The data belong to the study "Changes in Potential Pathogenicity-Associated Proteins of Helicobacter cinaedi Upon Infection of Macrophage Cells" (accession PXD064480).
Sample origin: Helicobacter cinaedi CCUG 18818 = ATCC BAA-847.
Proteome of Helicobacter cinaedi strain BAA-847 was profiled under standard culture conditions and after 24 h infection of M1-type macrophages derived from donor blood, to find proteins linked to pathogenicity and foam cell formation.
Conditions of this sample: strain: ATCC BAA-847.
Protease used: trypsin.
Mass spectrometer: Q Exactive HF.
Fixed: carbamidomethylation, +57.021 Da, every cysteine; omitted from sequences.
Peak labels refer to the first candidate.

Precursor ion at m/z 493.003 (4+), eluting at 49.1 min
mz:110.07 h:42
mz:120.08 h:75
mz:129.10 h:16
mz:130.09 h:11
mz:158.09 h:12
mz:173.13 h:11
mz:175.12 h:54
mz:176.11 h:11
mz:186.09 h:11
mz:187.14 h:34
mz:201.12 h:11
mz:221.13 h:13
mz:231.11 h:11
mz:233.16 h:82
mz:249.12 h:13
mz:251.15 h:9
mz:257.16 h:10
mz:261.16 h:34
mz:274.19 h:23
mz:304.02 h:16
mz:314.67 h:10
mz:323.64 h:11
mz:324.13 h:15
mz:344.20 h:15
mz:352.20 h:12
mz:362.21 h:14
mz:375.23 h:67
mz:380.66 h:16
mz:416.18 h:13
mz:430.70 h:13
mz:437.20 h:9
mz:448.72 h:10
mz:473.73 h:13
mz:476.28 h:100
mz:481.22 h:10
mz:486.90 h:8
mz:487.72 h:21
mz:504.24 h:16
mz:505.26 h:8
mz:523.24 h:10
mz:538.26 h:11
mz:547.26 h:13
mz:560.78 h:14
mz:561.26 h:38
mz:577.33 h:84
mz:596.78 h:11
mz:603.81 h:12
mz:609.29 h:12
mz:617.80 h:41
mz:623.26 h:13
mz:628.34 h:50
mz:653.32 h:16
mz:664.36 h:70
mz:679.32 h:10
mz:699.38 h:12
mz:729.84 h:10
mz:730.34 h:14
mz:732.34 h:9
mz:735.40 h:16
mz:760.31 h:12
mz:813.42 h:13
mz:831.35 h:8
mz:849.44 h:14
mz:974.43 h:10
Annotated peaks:
476.28: y4
577.33: y5
233.16: a2
120.08: immonium F
664.36: y6
375.23: y3
175.12: y1
110.07: immonium H
617.80: b11^2
261.16: b2
274.19: y2
735.40: y7
653.32: b12^2
324.13: internal HAD
344.20: b3-H2O
560.78: b10^2
362.21: b3
849.44: y8
249.12: internal FT
221.13: internal FT-CO
158.09: y1-NH3
352.20: internal TLH
609.29: b11-NH3^2
231.11: internal FT-H2O
201.12: internal TV
173.13: internal TV-CO
186.09: internal GQ
257.16: y2-NH3
679.32: y13^2
251.15: internal LH
Match: IFTLHADHGQNASTTTVR
Posterior probability: 0.99
Modifications: none | Source protein: Citrate synthase (gltA, A0AAI8ML63) | Position in protein: 232-249 | Observed mass: 1967.983 Da